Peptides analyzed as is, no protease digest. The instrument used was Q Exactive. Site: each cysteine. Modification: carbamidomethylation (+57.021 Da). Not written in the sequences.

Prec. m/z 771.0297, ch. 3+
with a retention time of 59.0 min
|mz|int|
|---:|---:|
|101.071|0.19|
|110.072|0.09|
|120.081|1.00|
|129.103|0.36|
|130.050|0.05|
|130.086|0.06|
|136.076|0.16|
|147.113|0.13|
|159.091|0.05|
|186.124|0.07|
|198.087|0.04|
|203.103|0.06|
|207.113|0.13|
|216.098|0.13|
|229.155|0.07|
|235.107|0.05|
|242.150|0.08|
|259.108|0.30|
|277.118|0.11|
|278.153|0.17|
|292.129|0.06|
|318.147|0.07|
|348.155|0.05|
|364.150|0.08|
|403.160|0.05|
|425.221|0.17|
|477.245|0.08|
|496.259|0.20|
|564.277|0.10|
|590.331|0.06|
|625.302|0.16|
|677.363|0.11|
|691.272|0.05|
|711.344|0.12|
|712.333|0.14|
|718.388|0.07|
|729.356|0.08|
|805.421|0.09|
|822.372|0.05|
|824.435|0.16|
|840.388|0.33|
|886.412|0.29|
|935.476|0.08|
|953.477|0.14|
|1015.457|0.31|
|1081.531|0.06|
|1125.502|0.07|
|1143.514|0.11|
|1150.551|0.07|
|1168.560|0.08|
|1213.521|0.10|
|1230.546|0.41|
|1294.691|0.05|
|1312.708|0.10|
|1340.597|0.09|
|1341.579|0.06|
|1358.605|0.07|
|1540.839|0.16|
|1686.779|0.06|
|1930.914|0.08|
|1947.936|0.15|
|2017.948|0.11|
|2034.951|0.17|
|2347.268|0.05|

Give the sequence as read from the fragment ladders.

The precursor appears at m/z 771.0297 with charge 3+; its neutral mass is 2310.067 Da.

For the y series, read from the C-terminus and start from water plus a proton (19.018):
y1 147.113: +128.095 = K
y2 278.153: +131.040 = M
y3 425.221: +147.068 = F
y4 496.259: +71.038 = A
y5 625.302: +129.043 = E
y7 886.412: +261.110 = a mass that would fit F + N
y8 1015.457: +129.045 = E
y9 1143.514: +128.057 = Q
y10 1230.546: +87.032 = S
y11 1358.605: +128.059 = Q
y 1947.936: +589.331 = a gap, left open
y 2034.951: +87.015 = S
Delta (MH+ - last y): 276.12 = a mass that would fit E + F

b series from the N-terminal end, starting value H+ (1.007):
b1 130.050: +129.043 = possibly E
b2 277.118: +147.068 = F
b3 364.150: +87.032 = S
b 712.333: +348.183 = a gap, left open
b 840.388: +128.055 = Q
b 953.477: +113.089 = L/I
b 1081.531: +128.054 = Q
b 1168.560: +87.029 = S
b 1686.779: +518.219 = a gap, left open

That gives <gap 129.043>FS<gap 348.183>QLQSQE<gap 261.110>EAFMK; these steps do not settle the rest. Mass does not tell L from I, so L stands for either.

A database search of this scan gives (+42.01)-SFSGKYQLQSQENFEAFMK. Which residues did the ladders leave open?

Gap 129.043 -> (+42.01)-S (129.043)
Gap 348.183 -> GKY (348.180)
Gap 261.110 -> NF (261.111)
Calculated mass 2310.063 Da; observed 2310.067 Da.

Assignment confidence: 99%
Peak labels: 101.071 (imm Q) | 120.081 (imm F) | 129.103 (y(1)-H2O) | 130.050 (b(1)) | 130.086 (y(1)-NH3) | 136.076 (imm Y) | 147.113 (y(1)) | 186.124 (int GK) | 198.087 (int QS-H2O) | 207.113 (int FS-CO) | 216.098 (int QS) | 235.107 (int FS) | 242.150 (int QL) | 259.108 (b(2)-H2O) | 277.118 (b(2)) | 278.153 (y(2)) | 292.129 (int YQ) | 348.155 (b(6)-NH3++) | 364.150 (b(3)) | 403.160 (b(4)-H2O) | 425.221 (y(3)) | 477.245 (b(8)++) | 496.259 (y(4)) | 625.302 (y(5)) | 712.333 (b(6)) | 822.372 (b(7)-H2O) | 840.388 (b(7)) | 886.412 (y(7)) | 953.477 (b(8)) | 1015.457 (y(8)) | 1081.531 (b(9)) | 1125.502 (y(9)-H2O) | 1143.514 (y(9)) | 1150.551 (b(10)-H2O) | 1168.560 (b(10)) | 1213.521 (y(10)-NH3) | 1230.546 (y(10)) | 1340.597 (y(11)-H2O) | 1341.579 (y(11)-NH3) | 1358.605 (y(11)) | 1686.779 (b(14)) | 1930.914 (y(16)-NH3) | 1947.936 (y(16)) | 2017.948 (y(17)-NH3) | 2034.951 (y(17))